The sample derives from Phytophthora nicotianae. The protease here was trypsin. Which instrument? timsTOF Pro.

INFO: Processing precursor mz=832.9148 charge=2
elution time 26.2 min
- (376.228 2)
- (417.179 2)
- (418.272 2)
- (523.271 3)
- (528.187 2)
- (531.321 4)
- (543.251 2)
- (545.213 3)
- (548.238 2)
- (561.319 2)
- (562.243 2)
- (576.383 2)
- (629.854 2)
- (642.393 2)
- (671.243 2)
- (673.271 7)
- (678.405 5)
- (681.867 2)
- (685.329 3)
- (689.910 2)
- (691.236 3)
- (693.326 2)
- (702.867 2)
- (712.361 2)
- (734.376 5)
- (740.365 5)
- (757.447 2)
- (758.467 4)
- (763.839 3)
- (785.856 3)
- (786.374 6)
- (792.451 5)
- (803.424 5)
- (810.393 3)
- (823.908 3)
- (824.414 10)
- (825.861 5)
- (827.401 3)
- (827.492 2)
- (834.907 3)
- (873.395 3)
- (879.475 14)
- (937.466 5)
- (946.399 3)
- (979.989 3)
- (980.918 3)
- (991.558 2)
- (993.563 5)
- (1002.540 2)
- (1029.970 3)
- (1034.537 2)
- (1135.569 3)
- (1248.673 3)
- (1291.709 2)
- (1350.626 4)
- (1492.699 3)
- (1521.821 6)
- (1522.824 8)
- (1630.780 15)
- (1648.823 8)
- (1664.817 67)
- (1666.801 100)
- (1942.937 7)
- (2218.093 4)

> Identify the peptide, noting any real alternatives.
AAC[+57.0215]NQQLSNFSGVIR (very high)

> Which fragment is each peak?
879.475: y8
824.414: precursor-NH3²⁺
673.271: b6
786.374: b7
678.405: y6
792.451: y7
531.321: y5
823.908: precursor-H2O²⁺
545.213: b5
1248.673: y11
873.395: b8
681.867: y12²⁺
528.187: b5-NH3